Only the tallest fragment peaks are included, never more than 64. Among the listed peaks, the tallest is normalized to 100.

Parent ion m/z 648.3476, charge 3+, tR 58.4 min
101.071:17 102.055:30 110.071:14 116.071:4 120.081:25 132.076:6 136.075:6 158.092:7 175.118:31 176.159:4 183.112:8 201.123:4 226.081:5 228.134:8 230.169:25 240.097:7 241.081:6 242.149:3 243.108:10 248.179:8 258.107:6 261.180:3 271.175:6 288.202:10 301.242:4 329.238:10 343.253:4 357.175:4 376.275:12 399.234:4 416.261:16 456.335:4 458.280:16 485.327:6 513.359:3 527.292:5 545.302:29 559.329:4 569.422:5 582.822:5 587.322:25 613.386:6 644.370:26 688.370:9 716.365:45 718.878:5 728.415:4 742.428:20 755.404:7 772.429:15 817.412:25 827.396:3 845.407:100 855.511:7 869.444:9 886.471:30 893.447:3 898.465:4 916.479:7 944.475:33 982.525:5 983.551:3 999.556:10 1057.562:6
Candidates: {"(tmt)-VEEEEVLNQVEQLR": "very strong, 99%"}
Elemental formula: C80[13C]4H140N21[15N]O30 | Matched intensity: 77% | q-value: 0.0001 | Protein: Telomerase-binding protein EST1A (SMG6, Q86US8) | Measured neutral mass: 1942.021 Da
Identified fragments: [(175.118, "y1"), (288.202, "y2"), (416.261, "y3"), (545.302, "y4"), (644.370, "y5"), (772.429, "y6"), (886.471, "y7"), (999.556, "y8"), (329.238, "b1"), (458.280, "b2"), (587.322, "b3"), (716.365, "b4"), (845.407, "b5"), (944.475, "b6"), (1057.562, "b7"), (158.092, "y1-NH3"), (271.175, "y2-NH3"), (399.234, "y3-NH3"), (527.292, "y4-H2O"), (755.404, "y6-NH3"), (869.444, "y7-NH3"), (982.525, "y8-NH3"), (827.396, "b5-H2O"), (301.242, "a1"), (559.329, "a3"), (688.370, "a4"), (817.412, "a5"), (916.479, "a6"), (228.134, "int LN"), (240.097, "int EQ-H2O"), (242.149, "int QL"), (243.108, "int NQ"), (258.107, "int EQ"), (357.175, "int QVE"), (101.071, "immonium Q"), (102.055, "immonium E"), (230.169, "whole tag")]

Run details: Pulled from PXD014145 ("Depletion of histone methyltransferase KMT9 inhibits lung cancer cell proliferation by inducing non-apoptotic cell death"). The sample was sourced from Homo sapiens. Experimental condition: strain: A549; material: cells; time: 3 days after transfection; medium: DMEM with 10% fetal calf serum; mixed conditions: siControl and siKMT9alpha knock-down, 4 replicates each. Enzyme used for proteolysis: trypsin. The instrument was Q Exactive, and the fragmentation method was HCD.